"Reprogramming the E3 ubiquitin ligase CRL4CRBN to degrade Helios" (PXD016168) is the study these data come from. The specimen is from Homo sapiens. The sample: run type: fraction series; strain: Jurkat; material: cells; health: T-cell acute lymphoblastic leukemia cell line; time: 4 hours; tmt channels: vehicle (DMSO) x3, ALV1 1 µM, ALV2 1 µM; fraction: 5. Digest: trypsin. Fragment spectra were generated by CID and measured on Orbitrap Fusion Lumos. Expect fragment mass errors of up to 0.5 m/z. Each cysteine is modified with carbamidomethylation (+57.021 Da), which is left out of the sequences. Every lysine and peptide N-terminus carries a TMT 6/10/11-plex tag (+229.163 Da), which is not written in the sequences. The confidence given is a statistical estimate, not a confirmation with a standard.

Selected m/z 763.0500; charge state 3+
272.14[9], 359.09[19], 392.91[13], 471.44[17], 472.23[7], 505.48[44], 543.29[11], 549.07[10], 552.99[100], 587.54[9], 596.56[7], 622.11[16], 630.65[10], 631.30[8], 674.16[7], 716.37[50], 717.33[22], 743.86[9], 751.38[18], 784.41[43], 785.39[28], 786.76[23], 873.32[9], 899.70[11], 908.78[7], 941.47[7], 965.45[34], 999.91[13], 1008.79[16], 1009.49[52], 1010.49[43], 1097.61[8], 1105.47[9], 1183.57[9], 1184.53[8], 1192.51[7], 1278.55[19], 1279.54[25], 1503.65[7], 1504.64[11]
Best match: NPQM(+15.99)PQYSSPQPGSALSPR (99%)
PTMs: oxidation on M4
Formula: C95[13C]4H156N27[15N]O32S
Explained intensity: 72%
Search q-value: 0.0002
Source protein: AT-rich interactive domain-containing protein 1A (ARID1A, O14497)
Taxon: Homo sapiens
Order taken from the database: N1-M4, P5-Q6, P10-Q11, P12-S14, P18-R19
Explained peaks: 272.14: y2, 359.09: y3, 392.91: y8(2+), 471.44: b6(2+), 505.48: y10(2+), 543.29: y5, 549.07: y11(2+), 552.99: b7(2+), 596.56: b8(2+), 674.16: y13(2+), 716.37: b4, 717.33: b4 M+1, 784.41: y8, 786.76: y15(2+), 873.32: b14(2+), 908.78: b15(2+), 941.47: b6, 965.45: b16(2+), 999.91: b17-18(2+) or b17-17(2+), 1008.79: b17(2+), 1009.49: y10, 1183.57: y12, 1184.53: y12 M+1, 1278.55: b9, 1503.65: b11